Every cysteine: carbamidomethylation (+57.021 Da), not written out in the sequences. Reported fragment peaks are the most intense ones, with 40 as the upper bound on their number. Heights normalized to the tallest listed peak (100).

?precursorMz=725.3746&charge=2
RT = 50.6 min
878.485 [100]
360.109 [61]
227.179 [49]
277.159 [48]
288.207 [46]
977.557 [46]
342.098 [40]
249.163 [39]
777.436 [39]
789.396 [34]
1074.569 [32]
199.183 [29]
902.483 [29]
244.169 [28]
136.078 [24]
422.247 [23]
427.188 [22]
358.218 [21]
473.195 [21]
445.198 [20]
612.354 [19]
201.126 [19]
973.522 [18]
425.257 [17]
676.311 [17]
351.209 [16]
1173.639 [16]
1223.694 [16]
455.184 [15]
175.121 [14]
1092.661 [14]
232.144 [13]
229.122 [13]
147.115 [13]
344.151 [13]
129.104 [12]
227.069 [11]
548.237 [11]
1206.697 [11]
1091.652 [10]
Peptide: EDDLVTGANIAGFK [very high, 99%]
Modifications: none; Calculated monoisotopic mass: 1448.7147 Da; Precursor mass error: +13.7 ppm; Cleavages seen: 7 of 13; From protein: Glutamate dehydrogenase (gdhA, A0A1D2LUZ6); Protein's organism: Brochothrix thermosphacta; Precursor neutral mass: 1448.735 Da; Residues whose order the peaks leave open: E1-D3, G7-I10, G12-F13
Fragment annotation:
878.485 [100] = y9
360.109 [61] = b3
227.179 [49] = ?
277.159 [48] = y2-17
288.207 [46] = ?
977.557 [46] = y10
342.098 [40] = b3-18
249.163 [39] = ?
777.436 [39] = y8
789.396 [34] = ?
1074.569 [32] = ?
199.183 [29] = ?
902.483 [29] = ?
244.169 [28] = ?
136.078 [24] = ?
422.247 [23] = y4
427.188 [22] = ?
358.218 [21] = ?
473.195 [21] = b4
445.198 [20] = a4
612.354 [19] = ?
201.126 [19] = internal VT
973.522 [18] = ?
425.257 [17] = ?
676.311 [17] = ?
351.209 [16] = y3
1173.639 [16] = ?
1223.694 [16] = ?
455.184 [15] = b4-18
175.121 [14] = ?
1092.661 [14] = ?
232.144 [13] = ?
229.122 [13] = internal DL
147.115 [13] = y1
344.151 [13] = internal DDL
129.104 [12] = y1-18
227.069 [11] = b2-18
548.237 [11] = ?
1206.697 [11] = ?
1091.652 [10] = ?
Probable co-eluting peptide: YLVTAIIQSNDGR (2+, m/z 725.40): 175.121 [y1] | 232.144 [y2] | 676.311 [y6] | 789.396 [y7] | 902.483 [y8] | 973.522 [y9] | 1074.569 [y10] | 1173.639 [y11]

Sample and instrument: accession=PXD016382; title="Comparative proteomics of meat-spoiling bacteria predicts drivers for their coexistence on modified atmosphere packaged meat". Conditions of this sample: material: bacterial cells; medium: meat simulation medium; time: exponential growth phase. The proteins had been digested by trypsin. The instrument was Q Exactive HF-X, and the fragmentation method was HCD.